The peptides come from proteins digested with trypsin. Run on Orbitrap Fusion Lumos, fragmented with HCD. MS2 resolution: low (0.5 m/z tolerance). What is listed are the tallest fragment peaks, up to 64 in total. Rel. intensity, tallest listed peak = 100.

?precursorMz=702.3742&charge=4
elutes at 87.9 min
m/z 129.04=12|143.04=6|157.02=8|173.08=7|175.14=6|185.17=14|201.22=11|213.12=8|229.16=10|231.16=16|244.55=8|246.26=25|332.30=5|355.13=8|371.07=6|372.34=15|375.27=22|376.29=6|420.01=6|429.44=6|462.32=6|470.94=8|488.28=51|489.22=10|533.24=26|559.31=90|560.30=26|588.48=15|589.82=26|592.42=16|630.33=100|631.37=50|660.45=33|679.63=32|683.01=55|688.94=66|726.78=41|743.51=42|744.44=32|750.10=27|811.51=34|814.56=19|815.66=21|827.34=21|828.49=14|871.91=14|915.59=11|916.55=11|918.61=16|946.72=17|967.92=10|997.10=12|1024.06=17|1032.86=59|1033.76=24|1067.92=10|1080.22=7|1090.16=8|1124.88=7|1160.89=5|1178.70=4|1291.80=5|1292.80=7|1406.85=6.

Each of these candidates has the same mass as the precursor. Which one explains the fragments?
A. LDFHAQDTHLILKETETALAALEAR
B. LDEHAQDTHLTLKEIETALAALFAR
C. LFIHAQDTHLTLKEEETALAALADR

Option A: LDFHAQDTHLILKETETALAALEAR.

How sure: 99%
Identified fragments: 630.33 y6, 559.31 y5, 688.94 b18+++, 1032.86 b18++, 488.28 y4, 631.37 y6 isotope, 743.51 y7, 726.78 b19+++, 811.51 b22+++ or y22+++, 750.10 b20+++ or y14-NH3++, 589.82 b10++, 533.24 b9++, 560.30 y5 isotope, 246.26 y2, 375.27 y3, 827.34 b7, 814.56 y8, 946.72 b16++, 372.34 y7++, 588.48 b15+++, 871.91 y16++, 828.49 b7 isotope, 997.10 b17++, 201.22 a2, 915.59 y9, 489.22 y4 isotope, 229.16 b2, 244.55 y4++, 1080.22 b19-H2O++, 1124.88 b20++, 175.14 y1, 1291.80 b11, 1178.70 b10